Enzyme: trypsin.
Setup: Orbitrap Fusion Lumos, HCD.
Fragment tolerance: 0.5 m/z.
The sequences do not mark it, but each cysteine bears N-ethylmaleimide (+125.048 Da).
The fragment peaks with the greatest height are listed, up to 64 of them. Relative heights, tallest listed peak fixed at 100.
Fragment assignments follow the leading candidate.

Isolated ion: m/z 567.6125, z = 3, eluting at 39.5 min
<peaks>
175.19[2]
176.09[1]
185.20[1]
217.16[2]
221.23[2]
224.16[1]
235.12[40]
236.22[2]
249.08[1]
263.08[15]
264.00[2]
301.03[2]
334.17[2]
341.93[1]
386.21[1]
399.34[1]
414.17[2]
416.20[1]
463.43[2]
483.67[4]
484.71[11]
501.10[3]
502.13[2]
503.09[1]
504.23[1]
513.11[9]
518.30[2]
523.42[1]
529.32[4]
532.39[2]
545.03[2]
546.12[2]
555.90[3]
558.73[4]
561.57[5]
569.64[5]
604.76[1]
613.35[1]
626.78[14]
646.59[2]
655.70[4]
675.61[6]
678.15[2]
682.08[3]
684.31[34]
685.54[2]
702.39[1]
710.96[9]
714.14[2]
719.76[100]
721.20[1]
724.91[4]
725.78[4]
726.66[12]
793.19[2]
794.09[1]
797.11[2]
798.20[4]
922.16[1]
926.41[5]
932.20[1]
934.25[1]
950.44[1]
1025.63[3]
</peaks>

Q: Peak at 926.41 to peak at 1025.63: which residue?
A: The gap amounts to 99.22; the matching residue is valine (V) at residue mass 99.07.

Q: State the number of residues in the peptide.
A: 14 amino acid residues.

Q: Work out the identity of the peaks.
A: y7 at 926.41, y8 at 1025.63, y10(2+) at 626.78, y11(2+) at 684.31, y12(2+) at 719.76, y13(3+) at 529.32, b2 at 263.08, y12-18(2+) at 710.96, b9-18(2+) at 501.10, a2 at 235.12, y8(2+) or b13-18(3+) at 513.11

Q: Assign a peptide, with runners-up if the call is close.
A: DFADNLVEDHEIRK, 0.99

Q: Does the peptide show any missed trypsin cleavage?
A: The sequence shows 1: after R13.

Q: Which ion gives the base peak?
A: The peak at m/z 719.76 is assigned to y12(2+), which represents the last 12 residues (ADNLVEDHEIRK), charge 2+.